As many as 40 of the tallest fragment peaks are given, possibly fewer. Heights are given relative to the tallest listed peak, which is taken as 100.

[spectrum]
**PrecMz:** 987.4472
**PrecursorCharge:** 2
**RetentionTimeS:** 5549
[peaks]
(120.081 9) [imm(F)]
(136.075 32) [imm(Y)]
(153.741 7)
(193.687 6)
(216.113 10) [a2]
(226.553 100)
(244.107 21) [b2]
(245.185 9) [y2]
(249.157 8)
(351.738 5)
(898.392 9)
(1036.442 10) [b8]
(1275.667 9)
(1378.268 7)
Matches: {"GWYDNPM(+15.99)RPGNDFYIL": "weak, 60%", "anything else": "weak, 40%"}

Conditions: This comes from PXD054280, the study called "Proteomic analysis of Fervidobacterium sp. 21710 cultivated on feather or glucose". The study asks which enzymes the thermophilic anaerobic bacterium Fervidobacterium sp. 21710 uses to degrade chicken feather keratin. Cells were grown with feather or glucose as sole carbon source, and both the cellular proteome and the exoproteome were analysed by label-free shotgun proteomics and compared between feather and glucose cultures. Conditions of this sample: organism: Fervidobacterium sp; strain: DSM 21710; genome: CP126500. Digest: trypsin. Spectra were acquired on Orbitrap Exploris 480.